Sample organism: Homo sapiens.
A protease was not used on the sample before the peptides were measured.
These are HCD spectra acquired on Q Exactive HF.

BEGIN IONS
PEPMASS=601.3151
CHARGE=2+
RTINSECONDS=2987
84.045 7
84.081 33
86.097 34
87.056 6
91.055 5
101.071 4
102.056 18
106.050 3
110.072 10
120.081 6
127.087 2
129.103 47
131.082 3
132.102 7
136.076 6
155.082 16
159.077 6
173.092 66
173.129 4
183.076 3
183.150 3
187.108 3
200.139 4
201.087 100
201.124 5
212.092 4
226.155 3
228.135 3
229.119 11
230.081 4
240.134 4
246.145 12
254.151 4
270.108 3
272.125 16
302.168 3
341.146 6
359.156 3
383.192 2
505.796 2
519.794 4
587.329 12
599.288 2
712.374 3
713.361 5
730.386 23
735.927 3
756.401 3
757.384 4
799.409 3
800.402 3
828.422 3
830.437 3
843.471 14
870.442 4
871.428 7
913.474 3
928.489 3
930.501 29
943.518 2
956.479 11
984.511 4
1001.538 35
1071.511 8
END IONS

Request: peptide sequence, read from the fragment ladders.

A precursor at m/z 601.3151 with charge 2+ means a neutral mass of 1200.616 Da.

y ladder, read from the C-terminal end, beginning with water plus a proton (19.018):
y1 132.102: +113.084 = L/I
y2 246.145: +114.043 = N
y(n) 730.386: +484.241 = a gap (residues unknown)
y(n) 843.471: +113.085 = L/I
y(n) 930.501: +87.030 = S
y(n) 1001.538: +71.037 = A
Going from the last y ion to the whole peptide (MH+): 200.08 = a gap, perhaps A + E

b series, read from the N-terminus, starting from a proton (1.007):
b2 201.087: +200.080 = a gap, perhaps A + E, or C + P
b3 272.125: +71.038 = A
b4 359.156: +87.031 = S
b(n) 757.384: +398.228 = a gap (residues unknown)
b(n) 828.422: +71.038 = A
b(n) 956.479: +128.057 = Q
Subtracting water and the last b ion from MH+: 227.13 = a gap, perhaps A + R, or L/I + N, or Q + V

b 757.384 plus y 730.386 differs from the neutral mass plus two protons by 285.14 = a gap, perhaps E + R, or V + W

Combined: [200.080]ASL[285.14]AQNL. These steps give only the mass of each gap. Read L as L or I.

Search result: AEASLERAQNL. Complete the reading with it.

200.080: AE, 200.080 by calculation
285.14: ER, 285.144 by calculation
Whole peptide: calculated 1200.610 Da, measured 1200.616.

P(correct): 0.99
Labelled peaks: [(132.102, "y1"), (246.145, "y2"), (730.386, "y6"), (843.471, "y7"), (930.501, "y8"), (1001.538, "y9"), (201.087, "b2"), (272.125, "b3"), (359.156, "b4"), (757.384, "b7"), (828.422, "b8"), (956.479, "b9"), (228.135, "y2-H2O"), (229.119, "y2-NH3"), (712.374, "y6-H2O"), (713.361, "y6-NH3"), (913.474, "y8-NH3"), (984.511, "y9-NH3"), (183.076, "b2-H2O"), (341.146, "b4-H2O"), (173.092, "a2"), (928.489, "a9"), (131.082, "int. AS-CO"), (159.077, "int. AS"), (173.129, "int. SL-CO"), (201.124, "int. SL"), (84.045, "immonium E-H2O"), (86.097, "immonium L/I"), (87.056, "immonium N"), (101.071, "immonium Q"), (102.056, "immonium E")]